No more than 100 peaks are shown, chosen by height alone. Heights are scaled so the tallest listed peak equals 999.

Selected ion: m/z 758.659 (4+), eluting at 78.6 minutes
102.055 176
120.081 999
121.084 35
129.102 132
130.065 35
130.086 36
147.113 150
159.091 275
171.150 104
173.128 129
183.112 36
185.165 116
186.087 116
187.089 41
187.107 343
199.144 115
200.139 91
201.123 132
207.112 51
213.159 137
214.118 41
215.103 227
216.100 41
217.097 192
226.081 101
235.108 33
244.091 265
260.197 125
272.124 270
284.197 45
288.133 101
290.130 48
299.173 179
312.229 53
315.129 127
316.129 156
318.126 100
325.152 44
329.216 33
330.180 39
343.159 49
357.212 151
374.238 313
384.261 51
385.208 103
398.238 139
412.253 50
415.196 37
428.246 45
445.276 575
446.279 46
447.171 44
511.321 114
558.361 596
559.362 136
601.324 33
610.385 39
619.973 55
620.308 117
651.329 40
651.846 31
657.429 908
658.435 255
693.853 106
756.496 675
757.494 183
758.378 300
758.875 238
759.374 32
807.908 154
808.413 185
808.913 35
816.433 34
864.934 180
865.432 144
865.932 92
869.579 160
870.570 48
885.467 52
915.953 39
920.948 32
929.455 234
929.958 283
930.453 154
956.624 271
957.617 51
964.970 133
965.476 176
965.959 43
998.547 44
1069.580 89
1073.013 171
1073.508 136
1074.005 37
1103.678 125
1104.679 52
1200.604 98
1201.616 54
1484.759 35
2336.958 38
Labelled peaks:
mz,ion
147.113,y1+ +K
260.197,y2+ +I
374.238,y3+ +N
445.276,y4+ +A
558.361,y5+ +L
657.429,y6+ +V
329.216,y6++
756.496,y7+ +V
869.579,y8+ +L
956.624,y9+ +S
1103.678,y10+ +F
215.103,b2+ +DV
272.124,b3+ +G
385.208,b4+ +L
885.467,b8+
998.547,b9+ +I
1069.580,b10+ +A
693.853,b12++ +MW
807.908,b14++ +EV
864.934,b15++ +N
929.455,b16++ +E
619.973,b16+++
964.970,b17++ +A
129.102,y1-H2O+
130.086,y1-NH3+
357.212,y3-NH3+
428.246,y4-NH3+
920.948,b16-NH3++
1073.013,b19-H2O++
187.107,a2+
171.150,int VV-CO
173.128,int SL-CO
183.112,int SL-H2O
185.165,int LV-CO
186.087,int AN
199.144,int VV
201.123,int SL
207.112,int FS-CO
213.159,int LV
214.118,int VN
217.097,int FS-H2O
226.081,int NE-H2O
235.108,int FS
244.091,int NE
284.197,int VLA
288.133,int WE-CO
290.130,int MW-CO
299.173,int LAN
312.229,int LVV
315.129,int NEA
316.129,int WE
318.126,int MW
325.152,int EVN-H2O
343.159,int EVN
398.238,int VLAN
412.253,int LANI
415.196,int WEV
447.171,int MWE
102.055,E immonium
120.081,F immonium
159.091,W immonium
121.084,F immonium isotope
187.089,int AN isotope
446.279,y4+ isotope
559.362,y5+ isotope
620.308,b16+++ isotope
658.435,y6+ isotope
757.494,y7+ isotope
808.413,b14++ isotope
808.913,b14++ 2nd isotope
865.432,b15++ isotope
865.932,b15++ 2nd isotope
929.958,b16++ isotope
930.453,b16++ 2nd isotope
965.476,b17++ isotope
1073.508,b19-H2O++ isotope
1074.005,b19-H2O++ 2nd isotope
1104.679,y10+ isotope
Suggested sequence: DVGLKKEDIAMWEVNEAFSLVVLANIK
Conf.: firm
Share of listed intensity explained: 89%
Source protein: Acetyl-CoA acetyltransferase, mitochondrial (ACAT1, P24752)
Organism: Homo sapiens
Neutral mass: 3030.607 Da
Order not shown by the fragments: D1-V2, K5-D8, M11-W12, E13-V14

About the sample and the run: This sample is of Homo sapiens origin. Recorded for this sample: run type: fraction series; material: kidney cortex biopsy, pooled; fraction: gel slice 15. Enzyme: trypsin. Measurements were performed with Q Exactive HF as the instrument.